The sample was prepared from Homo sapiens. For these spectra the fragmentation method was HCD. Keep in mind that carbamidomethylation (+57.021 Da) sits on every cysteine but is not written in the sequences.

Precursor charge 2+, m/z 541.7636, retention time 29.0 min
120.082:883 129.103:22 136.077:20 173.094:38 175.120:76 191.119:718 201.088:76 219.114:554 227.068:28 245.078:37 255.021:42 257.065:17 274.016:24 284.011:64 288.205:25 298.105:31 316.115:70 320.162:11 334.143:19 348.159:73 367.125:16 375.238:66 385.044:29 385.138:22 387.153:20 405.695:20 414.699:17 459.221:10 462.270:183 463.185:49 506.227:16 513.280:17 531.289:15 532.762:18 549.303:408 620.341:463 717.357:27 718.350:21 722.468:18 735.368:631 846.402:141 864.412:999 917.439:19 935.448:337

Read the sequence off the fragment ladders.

Precursor m/z 541.7636 at 2+ works out to 1081.513 Da neutral mass.

From a start of water plus a proton (19.018), the y ions read from the C-terminal end:
y1 175.120: +156.102 = R
y2 288.205: +113.085 = L/I
y3 375.238: +87.033 = S
y4 462.270: +87.032 = S
y5 549.303: +87.033 = S
y6 620.341: +71.038 = A
y7 735.368: +115.027 = D
y8 864.412: +129.044 = E
y9 935.448: +71.036 = A
From the end of the y ladder to the whole peptide (MH+): 147.07 = F

For the b series, read from the N-terminus and start from a proton (1.007):
b2 219.114: +218.107 = possibly A + F (order not shown)
b3 348.159: +129.045 = E
b4 463.185: +115.026 = D

With a calculated mass of 1081.504 Da, FAEDASSSLR is the matched peptide. The steps do not tell L from I, so the letters chosen there are not shown by the ladders.

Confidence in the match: confident, 99%
Marked peaks:
imm. F 120.082
int(AE-CO) 173.094
y_1 175.120
a_2 191.119
int(AE) 201.088
b_2 219.114
int(ED-H2O) 227.068
int(ED) 245.078
y_2 288.205
int(AED-H2O) 298.105
int(AED) 316.115
a_3 320.162
b_3 348.159
y_3 375.238
int(AEDA) 387.153
y_9-H2O++ 459.221
y_4 462.270
b_4 463.185
y_5-H2O 531.289
parent-H2O++ 532.762
y_5 549.303
y_6 620.341
y_7-H2O 717.357
y_7 735.368
y_8-H2O 846.402
y_8 864.412
y_9-H2O 917.439
y_9 935.448